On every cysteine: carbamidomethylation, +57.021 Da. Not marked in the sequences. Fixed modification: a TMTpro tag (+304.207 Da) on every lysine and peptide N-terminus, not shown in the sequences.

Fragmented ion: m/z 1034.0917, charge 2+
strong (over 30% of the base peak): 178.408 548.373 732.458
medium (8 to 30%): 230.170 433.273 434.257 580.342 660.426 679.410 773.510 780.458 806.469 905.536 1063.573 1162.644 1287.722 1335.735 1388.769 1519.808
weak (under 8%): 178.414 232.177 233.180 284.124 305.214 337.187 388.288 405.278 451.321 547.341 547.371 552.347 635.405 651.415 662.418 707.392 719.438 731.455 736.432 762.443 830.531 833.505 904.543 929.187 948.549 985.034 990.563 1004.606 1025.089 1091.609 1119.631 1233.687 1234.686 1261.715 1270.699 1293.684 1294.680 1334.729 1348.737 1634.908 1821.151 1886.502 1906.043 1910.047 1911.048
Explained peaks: 451.321 y1, 548.373 y2, 662.418 y3, 719.438 y4, 806.469 y5, 905.536 y6, 1004.606 y7, 1119.631 y8, 1287.722 y10, 1388.769 y11, 1634.908 y13, 433.273 b1, 580.342 b2, 679.410 b3, 780.458 b4, 948.549 b6, 1063.573 b7, 1162.644 b8, 1261.715 b9, 1348.737 b10, 1519.808 b12, 1270.699 y10-NH3, 762.443 b4-H2O, 405.278 a1, 552.347 a2, 651.415 a3, 1025.089 prec-H2O^2+, 284.124 internal PAD, 305.214 cleaved tag
Peptide: QFVTPADVVSGNPK - 0.99
Matched intensity: 47%; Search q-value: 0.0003

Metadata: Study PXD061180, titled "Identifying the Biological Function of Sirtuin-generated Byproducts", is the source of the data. The origin of the sample is Homo sapiens. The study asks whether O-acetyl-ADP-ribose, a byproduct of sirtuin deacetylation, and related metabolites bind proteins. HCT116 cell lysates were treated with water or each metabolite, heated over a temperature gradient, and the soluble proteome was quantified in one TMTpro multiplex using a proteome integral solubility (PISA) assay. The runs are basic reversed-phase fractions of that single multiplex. Conditions of this sample: strain: HCT116; material: cell lysate; extract: soluble fraction after 48-58 °C heat gradient; multiplexed treatments: water control, O-acetyl-ADP-ribose, ADP-ribose, nicotinamide, NAD, AMP (1 mM each). Cleaved with trypsin. How were the spectra acquired? On Orbitrap Fusion Lumos, using HCD.